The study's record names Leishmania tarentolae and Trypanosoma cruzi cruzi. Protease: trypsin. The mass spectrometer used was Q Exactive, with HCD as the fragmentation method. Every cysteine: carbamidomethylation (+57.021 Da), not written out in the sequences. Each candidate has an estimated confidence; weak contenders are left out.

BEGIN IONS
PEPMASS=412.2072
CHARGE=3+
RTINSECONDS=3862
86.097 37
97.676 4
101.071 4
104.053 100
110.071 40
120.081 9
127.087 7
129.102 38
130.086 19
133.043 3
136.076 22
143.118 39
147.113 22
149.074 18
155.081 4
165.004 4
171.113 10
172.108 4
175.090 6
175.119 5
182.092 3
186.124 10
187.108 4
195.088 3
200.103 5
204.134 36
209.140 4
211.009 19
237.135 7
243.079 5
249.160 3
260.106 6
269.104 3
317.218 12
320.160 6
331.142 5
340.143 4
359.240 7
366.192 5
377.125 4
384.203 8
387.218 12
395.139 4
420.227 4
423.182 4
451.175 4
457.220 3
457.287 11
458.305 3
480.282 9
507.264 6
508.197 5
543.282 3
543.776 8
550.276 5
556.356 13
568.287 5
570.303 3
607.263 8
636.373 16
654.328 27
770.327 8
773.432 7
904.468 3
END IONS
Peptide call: MQAMHGVYLGK (99%)
Modified residues: none
Theoretical neutral mass: 1233.5998 Da
Explained intensity: 68%
Bonds covered: 8 of 10
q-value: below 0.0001
Protein match: DNA photolyase, putative (LtaPh_0903600, A0A640K9A1)
Residues: 952-962
Fragment assignments:
m/z 86.097: imm. L/I
m/z 101.071: imm. Q
m/z 104.053: imm. M
m/z 110.071: imm. H
m/z 129.102: y1-H2O+
m/z 130.086: y1-NH3+
m/z 136.076: imm. Y
m/z 143.118: internal LG-CO
m/z 147.113: y1+
m/z 171.113: internal LG
m/z 172.108: internal QA-CO
m/z 186.124: y2-H2O+
m/z 187.108: y2-NH3+
m/z 195.088: internal HG
m/z 200.103: internal QA
m/z 204.134: y2+
m/z 243.079: b2-NH3+
m/z 260.106: b2+
m/z 269.104: internal MH
m/z 317.218: y3+
m/z 320.160: internal GVY
m/z 331.142: b3+
m/z 340.143: internal AMH
m/z 387.218: y7++
m/z 457.220: internal HGVY
m/z 480.282: y4+
m/z 543.776: y10-NH3++
m/z 636.373: y6+
m/z 773.432: y7+
m/z 904.468: y8+
Another precursor seems to contribute: HVFPSIVGRPK (3+), giving b2+ 237.135, b3+ 384.203, y4+ 457.287, y5+ 556.356, b5+ 568.287